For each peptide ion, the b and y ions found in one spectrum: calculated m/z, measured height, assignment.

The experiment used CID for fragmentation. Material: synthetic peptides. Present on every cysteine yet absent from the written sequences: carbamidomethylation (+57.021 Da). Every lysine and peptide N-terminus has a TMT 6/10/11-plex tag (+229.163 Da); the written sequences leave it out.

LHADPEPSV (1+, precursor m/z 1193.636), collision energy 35
(1076.557, 3) = b8
(892.473, 30) = b6
(851.389, 10) = y8
(666.377, 100) = b4
(551.350, 8) = b3
(480.313, 8) = b2
(343.254, 1) = b1

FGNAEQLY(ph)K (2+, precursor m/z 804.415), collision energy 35
(1232.555, 36) = b8
(1231.592, 43) = y8
(1174.571, 15) = y7
(1060.528, 35) = y6
(989.525, 40) = b7
(876.441, 46) = b6
(860.448, 3) = y4
(748.383, 100) = b5
(732.389, 49) = y3
(619.340, 77) = b4
(548.303, 48) = b3
(530.768, 1) = y6(2+)
(434.260, 15) = b2
(430.728, 2) = y4(2+)
(377.239, 31) = b1
(376.276, 35) = y1

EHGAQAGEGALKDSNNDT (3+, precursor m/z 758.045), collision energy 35
(1449.702, 1) = y12
(1263.638, 6) = y10
(1250.633, 1) = b11
(1137.549, 6) = b10
(1135.579, 8) = y8
(1066.511, 2) = b9
(1022.495, 19) = y7
(1009.490, 9) = b8
(962.500, 19) = b15(2+)
(905.478, 16) = b14(2+)
(888.932, 3) = y16(2+)
(880.447, 3) = b7
(861.962, 45) = b13(2+)
(824.902, 4) = y14(2+)
(823.426, 7) = b6
(804.449, 100) = b12(2+)
(696.844, 4) = y11(2+)
(665.237, 13) = y6
(632.323, 6) = y10(2+)
(625.820, 26) = b11(2+)
(624.330, 9) = b4
(603.812, 4) = y9(2+)
(569.278, 57) = b10(2+)
(568.293, 6) = y8(2+)
(553.293, 2) = b3
(550.210, 6) = y5
(533.759, 42) = b9(2+)
(505.249, 29) = b8(2+)
(496.272, 4) = b2
(440.727, 10) = b7(2+)
(412.217, 11) = b6(2+)
(376.698, 12) = b5(2+)
(359.213, 2) = b1
(312.669, 1) = b4(2+)
(277.150, 2) = b3(2+)
(248.639, 2) = b2(2+)

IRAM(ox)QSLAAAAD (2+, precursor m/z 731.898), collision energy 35
(629.861, 100) = b10(2+)
(594.342, 89) = b9(2+)
(558.823, 33) = b8(2+)
(523.305, 11) = b7(2+)

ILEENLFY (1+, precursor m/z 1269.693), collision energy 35
(1088.619, 100) = b7
(941.551, 100) = b6
(927.446, 1) = y7
(828.466, 86) = b5
(714.424, 34) = b4
(585.381, 25) = b3
(456.338, 8) = b2

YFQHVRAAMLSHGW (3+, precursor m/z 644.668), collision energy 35
(1131.626, 2) = b7
(904.488, 1) = b5
(872.408, 2) = y8
(864.454, 30) = b13(2+)
(835.943, 22) = b12(2+)
(805.419, 3) = b4
(801.371, 3) = y7
(770.385, 3) = y13(2+)
(767.414, 100) = b11(2+)
(730.334, 3) = y6
(723.898, 44) = b10(2+)
(668.361, 7) = b3
(667.355, 20) = b9(2+)
(632.822, 24) = y11(2+)
(601.835, 5) = b8(2+)
(599.294, 2) = y5
(566.317, 8) = b7(2+)
(564.293, 3) = y10(2+)
(540.302, 1) = b2
(530.798, 2) = b6(2+)
(514.758, 1) = y9(2+)
(486.210, 4) = y4
(452.748, 2) = b5(2+)
(403.213, 2) = b4(2+)
(399.178, 4) = y3
(393.234, 1) = b1
(262.119, 4) = y2
(243.608, 1) = y4(2+)

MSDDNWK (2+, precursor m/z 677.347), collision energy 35
(993.484, 28) = y6
(978.419, 10) = b6
(906.452, 10) = y5
(792.340, 29) = b5
(791.425, 67) = y4
(563.270, 100) = b3
(562.355, 29) = y2
(448.243, 12) = b2
(376.276, 43) = y1
(361.211, 18) = b1